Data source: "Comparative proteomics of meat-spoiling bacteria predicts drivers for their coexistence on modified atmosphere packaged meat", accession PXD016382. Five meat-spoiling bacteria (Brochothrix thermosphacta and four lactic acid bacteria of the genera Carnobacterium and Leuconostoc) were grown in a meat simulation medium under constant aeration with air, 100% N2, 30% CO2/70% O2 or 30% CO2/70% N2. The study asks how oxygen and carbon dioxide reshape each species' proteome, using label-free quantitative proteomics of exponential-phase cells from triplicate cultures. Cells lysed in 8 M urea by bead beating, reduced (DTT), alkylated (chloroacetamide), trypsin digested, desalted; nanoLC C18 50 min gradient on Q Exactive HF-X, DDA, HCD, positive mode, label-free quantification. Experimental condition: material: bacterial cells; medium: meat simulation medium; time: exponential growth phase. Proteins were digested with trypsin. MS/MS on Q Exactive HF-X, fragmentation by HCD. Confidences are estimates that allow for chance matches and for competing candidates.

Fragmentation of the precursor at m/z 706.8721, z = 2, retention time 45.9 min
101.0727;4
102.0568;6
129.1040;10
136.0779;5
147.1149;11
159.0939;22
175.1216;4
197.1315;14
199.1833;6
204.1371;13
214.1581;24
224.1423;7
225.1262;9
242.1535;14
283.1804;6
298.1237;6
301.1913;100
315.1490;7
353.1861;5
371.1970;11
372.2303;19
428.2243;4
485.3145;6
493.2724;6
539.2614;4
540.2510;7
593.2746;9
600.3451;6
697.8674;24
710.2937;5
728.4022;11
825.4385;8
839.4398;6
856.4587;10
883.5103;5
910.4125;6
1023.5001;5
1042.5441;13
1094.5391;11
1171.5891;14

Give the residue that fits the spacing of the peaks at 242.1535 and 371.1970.
Between the peaks lies a gap of 129.0435, matching glutamate (E), for which the residue mass is 129.0426.

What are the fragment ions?
- 147.1149: y1
- 204.1371: y2
- 301.1913: y3
- 372.2303: y4
- 485.3145: y5
- 600.3451: y6
- 728.4022: y7
- 856.4587: y8
- 1042.5441: y9
- 1171.5891: y10
- 242.1535: b2
- 371.1970: b3
- 129.1040: y1-H2O
- 283.1804: y3-H2O
- 839.4398: y8-NH3
- 224.1423: b2-H2O
- 225.1262: b2-NH3
- 353.1861: b3-H2O
- 540.2510: b4-NH3
- 910.4125: b7-H2O
- 1023.5001: b8-H2O
- 1094.5391: b9-H2O
- 101.0727: a1
- 214.1581: a2
- 697.8674: precursor-H2O++
- 315.1490: int(WQ)
- 102.0568: E immonium
- 159.0939: W immonium

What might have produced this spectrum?
1) QLEWQQDLAPGK - very strong

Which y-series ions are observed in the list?
y1, y2, y3, y4, y5, y6, y7, y8, y9 and y10.

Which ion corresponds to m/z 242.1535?
m/z 242.1535 is b2: the first 2 residues (QL), charge 1+.

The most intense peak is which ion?
The identity of the m/z 301.1913 peak is y3: the last 3 residues (PGK), charge 1+.

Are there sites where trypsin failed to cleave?
No missed sites.